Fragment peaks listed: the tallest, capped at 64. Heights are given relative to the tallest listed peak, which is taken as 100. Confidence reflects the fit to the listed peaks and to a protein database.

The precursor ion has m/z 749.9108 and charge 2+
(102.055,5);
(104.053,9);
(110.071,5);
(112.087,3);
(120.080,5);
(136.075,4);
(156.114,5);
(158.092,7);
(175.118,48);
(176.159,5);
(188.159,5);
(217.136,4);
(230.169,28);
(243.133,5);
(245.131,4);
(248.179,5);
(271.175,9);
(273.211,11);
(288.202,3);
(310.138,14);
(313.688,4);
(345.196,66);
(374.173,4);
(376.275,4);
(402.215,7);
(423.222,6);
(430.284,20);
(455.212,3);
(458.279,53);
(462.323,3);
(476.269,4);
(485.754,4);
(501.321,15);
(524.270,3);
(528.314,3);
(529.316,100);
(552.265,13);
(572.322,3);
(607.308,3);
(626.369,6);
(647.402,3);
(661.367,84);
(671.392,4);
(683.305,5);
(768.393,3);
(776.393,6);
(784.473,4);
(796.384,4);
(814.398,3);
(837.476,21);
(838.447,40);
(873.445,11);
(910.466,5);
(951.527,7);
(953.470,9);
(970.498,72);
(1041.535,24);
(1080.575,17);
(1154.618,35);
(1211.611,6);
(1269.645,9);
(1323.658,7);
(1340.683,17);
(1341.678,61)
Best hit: [TMT6plex]-DLAPPDLEMLR
P(correct): 0.99
Elemental formula: C63[13C]4H112N15[15N]O20S
Cleavages seen: 10 of 10
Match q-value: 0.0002
Source protein: Ku70/Ku80 N-terminal alpha/beta domain-containing protein (NEMVEDRAFT_v1g212595, A7SI23)
Neutral mass: 1497.807 Da
Order not fixed by the main ion series: none
Peak assignments:
102.055: E immonium
104.053: M immonium
112.087: R-NH3 immonium
158.092: y1-NH3
175.118: y1
217.136: internal-ML-CO
230.169: intact tag
243.133: internal-LE
245.131: internal-ML
271.175: y2-NH3
288.202: y2
310.138: internal-PPD
345.196: b1
374.173: internal-LEM
402.215: y3-NH3
423.222: internal-PPDL
430.284: a2
455.212: internal-PDLE
458.279: b2
485.754: y8++
501.321: a3
529.316: b3
552.265: internal-PPDLE
626.369: b4
661.367: y5
683.305: internal-PPDLEM
776.393: y6
838.447: b6
873.445: y7
951.527: b7
953.470: y8-NH3
970.498: y8
1041.535: y9
1080.575: b8
1154.618: y10
1211.611: b9

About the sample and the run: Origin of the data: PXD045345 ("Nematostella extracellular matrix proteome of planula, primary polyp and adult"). Sampled organism(s): Nematostella vectensis. Sample details: material: decellularized mesoglea (extracellular matrix). enzyme=trypsin. Spectra from Q Exactive.